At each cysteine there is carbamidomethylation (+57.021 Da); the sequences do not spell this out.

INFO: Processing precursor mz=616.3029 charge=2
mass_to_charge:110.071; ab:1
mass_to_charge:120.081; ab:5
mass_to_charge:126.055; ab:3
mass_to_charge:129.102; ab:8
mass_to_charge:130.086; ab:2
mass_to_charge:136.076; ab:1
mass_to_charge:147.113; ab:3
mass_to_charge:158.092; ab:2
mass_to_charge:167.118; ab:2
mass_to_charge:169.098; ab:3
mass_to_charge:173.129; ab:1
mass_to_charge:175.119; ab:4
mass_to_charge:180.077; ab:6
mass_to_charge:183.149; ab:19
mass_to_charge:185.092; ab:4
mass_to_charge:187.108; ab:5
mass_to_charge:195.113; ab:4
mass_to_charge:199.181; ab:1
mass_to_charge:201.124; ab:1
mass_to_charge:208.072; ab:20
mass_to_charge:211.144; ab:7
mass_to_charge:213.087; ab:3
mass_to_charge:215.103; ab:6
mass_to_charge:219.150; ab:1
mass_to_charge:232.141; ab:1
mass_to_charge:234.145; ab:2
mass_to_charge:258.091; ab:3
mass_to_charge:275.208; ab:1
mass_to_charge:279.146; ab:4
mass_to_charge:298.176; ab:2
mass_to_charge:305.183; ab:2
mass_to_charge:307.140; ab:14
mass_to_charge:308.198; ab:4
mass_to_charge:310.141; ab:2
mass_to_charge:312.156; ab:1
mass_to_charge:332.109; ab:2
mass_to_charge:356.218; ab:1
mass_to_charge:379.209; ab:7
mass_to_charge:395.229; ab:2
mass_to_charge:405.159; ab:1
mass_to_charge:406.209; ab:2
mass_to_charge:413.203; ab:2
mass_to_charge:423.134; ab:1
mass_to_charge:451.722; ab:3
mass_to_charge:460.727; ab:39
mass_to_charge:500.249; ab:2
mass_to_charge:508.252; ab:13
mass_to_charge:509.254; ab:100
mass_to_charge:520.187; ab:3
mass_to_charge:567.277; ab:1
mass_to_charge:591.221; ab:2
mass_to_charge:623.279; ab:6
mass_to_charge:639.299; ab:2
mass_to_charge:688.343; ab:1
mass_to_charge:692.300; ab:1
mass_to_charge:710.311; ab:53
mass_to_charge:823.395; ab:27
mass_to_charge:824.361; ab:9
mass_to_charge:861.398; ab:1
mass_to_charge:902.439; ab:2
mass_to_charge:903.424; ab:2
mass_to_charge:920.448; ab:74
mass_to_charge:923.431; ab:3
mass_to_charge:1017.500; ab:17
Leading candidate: VDPPISDEFGR
Confidence in the match: confident, 99%
Modified residues: none; Molecular formula: C54H82N14O19; Explained intensity: 80%; Backbone bonds with an ion: 9 of 10; Protein's organism: Homo sapiens; Neutral mass: 1230.591 Da
Fragment annotation:
mass_to_charge:110.071; ab:1; ann:n/a
mass_to_charge:120.081; ab:5; ann:imm(F)
mass_to_charge:126.055; ab:3; ann:n/a
mass_to_charge:129.102; ab:8; ann:n/a
mass_to_charge:130.086; ab:2; ann:n/a
mass_to_charge:136.076; ab:1; ann:n/a
mass_to_charge:147.113; ab:3; ann:n/a
mass_to_charge:158.092; ab:2; ann:y1-NH3
mass_to_charge:167.118; ab:2; ann:internal PP-CO
mass_to_charge:169.098; ab:3; ann:n/a
mass_to_charge:173.129; ab:1; ann:internal IS-CO
mass_to_charge:175.119; ab:4; ann:y1
mass_to_charge:180.077; ab:6; ann:n/a
mass_to_charge:183.149; ab:19; ann:internal PI-CO
mass_to_charge:185.092; ab:4; ann:internal DP-CO
mass_to_charge:187.108; ab:5; ann:a2
mass_to_charge:195.113; ab:4; ann:internal PP
mass_to_charge:199.181; ab:1; ann:n/a
mass_to_charge:201.124; ab:1; ann:internal IS
mass_to_charge:208.072; ab:20; ann:n/a
mass_to_charge:211.144; ab:7; ann:internal PI
mass_to_charge:213.087; ab:3; ann:internal DP
mass_to_charge:215.103; ab:6; ann:b2
mass_to_charge:219.150; ab:1; ann:n/a
mass_to_charge:232.141; ab:1; ann:y2
mass_to_charge:234.145; ab:2; ann:n/a
mass_to_charge:258.091; ab:3; ann:n/a
mass_to_charge:275.208; ab:1; ann:n/a
mass_to_charge:279.146; ab:4; ann:n/a
mass_to_charge:298.176; ab:2; ann:internal PIS
mass_to_charge:305.183; ab:2; ann:n/a
mass_to_charge:307.140; ab:14; ann:n/a
mass_to_charge:308.198; ab:4; ann:internal PPI
mass_to_charge:310.141; ab:2; ann:internal DPP
mass_to_charge:312.156; ab:1; ann:b3
mass_to_charge:332.109; ab:2; ann:internal SDE
mass_to_charge:356.218; ab:1; ann:n/a
mass_to_charge:379.209; ab:7; ann:y3
mass_to_charge:395.229; ab:2; ann:internal PPIS
mass_to_charge:405.159; ab:1; ann:n/a
mass_to_charge:406.209; ab:2; ann:n/a
mass_to_charge:413.203; ab:2; ann:internal PISD
mass_to_charge:423.134; ab:1; ann:n/a
mass_to_charge:451.722; ab:3; ann:y8-H2O²⁺
mass_to_charge:460.727; ab:39; ann:y8²⁺
mass_to_charge:500.249; ab:2; ann:y9-H2O²⁺
mass_to_charge:508.252; ab:13; ann:y4
mass_to_charge:509.254; ab:100; ann:y9²⁺
mass_to_charge:520.187; ab:3; ann:n/a
mass_to_charge:567.277; ab:1; ann:n/a
mass_to_charge:591.221; ab:2; ann:n/a
mass_to_charge:623.279; ab:6; ann:y5
mass_to_charge:639.299; ab:2; ann:internal PPISDE
mass_to_charge:688.343; ab:1; ann:n/a
mass_to_charge:692.300; ab:1; ann:y6-H2O
mass_to_charge:710.311; ab:53; ann:y6
mass_to_charge:823.395; ab:27; ann:y7
mass_to_charge:824.361; ab:9; ann:n/a
mass_to_charge:861.398; ab:1; ann:n/a
mass_to_charge:902.439; ab:2; ann:y8-H2O
mass_to_charge:903.424; ab:2; ann:y8-NH3
mass_to_charge:920.448; ab:74; ann:y8
mass_to_charge:923.431; ab:3; ann:n/a
mass_to_charge:1017.500; ab:17; ann:y9

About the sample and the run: The sample derives from Homo sapiens. Experimental condition: clinical group: histologically normal; time: adult; material: pancreas; extract: basic reversed-phase peptide fractionation; method: basic reversed-phase fractionation, LTQ Orbitrap Elite; fraction: 21. The digestion used trypsin. Fragmentation type: HCD.